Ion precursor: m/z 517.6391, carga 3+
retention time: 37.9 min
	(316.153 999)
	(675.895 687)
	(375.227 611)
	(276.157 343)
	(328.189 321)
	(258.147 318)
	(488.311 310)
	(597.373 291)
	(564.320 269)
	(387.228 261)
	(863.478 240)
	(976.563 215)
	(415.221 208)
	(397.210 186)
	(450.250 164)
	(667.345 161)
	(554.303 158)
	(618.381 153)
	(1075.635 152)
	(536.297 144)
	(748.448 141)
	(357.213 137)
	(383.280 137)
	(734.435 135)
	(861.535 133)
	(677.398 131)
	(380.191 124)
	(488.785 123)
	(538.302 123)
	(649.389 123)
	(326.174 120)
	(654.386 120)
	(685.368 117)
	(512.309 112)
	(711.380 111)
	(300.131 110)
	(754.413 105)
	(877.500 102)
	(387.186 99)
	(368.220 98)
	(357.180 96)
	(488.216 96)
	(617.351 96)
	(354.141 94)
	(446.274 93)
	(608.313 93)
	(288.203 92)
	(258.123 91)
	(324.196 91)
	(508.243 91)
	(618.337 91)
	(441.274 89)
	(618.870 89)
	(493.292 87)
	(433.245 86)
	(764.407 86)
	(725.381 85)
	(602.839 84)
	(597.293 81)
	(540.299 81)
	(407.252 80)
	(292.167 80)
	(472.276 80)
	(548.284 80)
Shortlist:
1) SLDVILRHEIVEK | 0.99
Mods: none; Molecular formula: C69H119N19O21; Monoisotopic mass: 1549.8828 Da; Intensity explained: 49%; Bonds covered: 9 of 12; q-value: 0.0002; Organism: Hordeum vulgare; Order taken from the database: S1-L2, L6-R7, E12-K13
Fragment ions: 258.147 is y2-H2O; 276.157 is y2; 316.153 is b3; 328.189 is internal LDV; 357.213 is y3-H2O; 375.227 is y3; 383.280 is internal ILR; 387.228 is a4; 397.210 is b4-H2O; 407.252 is internal LRH; 415.221 is b4; 441.274 is internal LDVI; 488.311 is y4; 512.309 is y8^2; 536.297 is internal LRHE; 617.351 is y5; 618.381 is y10^2; 675.895 is y11^2; 754.413 is y6

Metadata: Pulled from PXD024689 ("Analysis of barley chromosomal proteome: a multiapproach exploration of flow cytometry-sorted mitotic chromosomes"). Species: Hordeum vulgare. Recorded for this sample: strain: Morex. Proteins were subjected to digestion with trypsin. These spectra were measured on maXis.